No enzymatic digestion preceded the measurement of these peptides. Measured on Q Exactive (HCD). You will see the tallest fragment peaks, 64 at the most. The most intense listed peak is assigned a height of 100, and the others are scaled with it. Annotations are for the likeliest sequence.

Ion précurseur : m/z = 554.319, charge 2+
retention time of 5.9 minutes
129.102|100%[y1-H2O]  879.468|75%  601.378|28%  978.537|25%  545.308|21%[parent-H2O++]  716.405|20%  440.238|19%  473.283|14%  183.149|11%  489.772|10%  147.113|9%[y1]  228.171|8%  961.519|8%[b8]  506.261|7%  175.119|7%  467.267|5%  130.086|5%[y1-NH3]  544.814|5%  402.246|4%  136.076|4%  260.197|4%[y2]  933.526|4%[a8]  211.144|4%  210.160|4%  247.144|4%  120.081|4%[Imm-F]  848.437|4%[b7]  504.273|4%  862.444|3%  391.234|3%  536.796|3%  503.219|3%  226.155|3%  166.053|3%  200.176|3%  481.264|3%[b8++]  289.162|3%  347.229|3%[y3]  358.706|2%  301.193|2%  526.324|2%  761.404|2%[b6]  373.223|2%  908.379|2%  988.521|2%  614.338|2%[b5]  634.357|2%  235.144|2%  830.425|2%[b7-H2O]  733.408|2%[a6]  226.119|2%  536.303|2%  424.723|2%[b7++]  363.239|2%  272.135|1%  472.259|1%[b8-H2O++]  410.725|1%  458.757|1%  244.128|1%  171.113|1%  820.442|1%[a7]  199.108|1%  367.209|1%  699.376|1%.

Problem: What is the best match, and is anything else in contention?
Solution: RSKNQFSLK
Probability correct: 98%

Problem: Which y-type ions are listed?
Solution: y1, y2 and y3.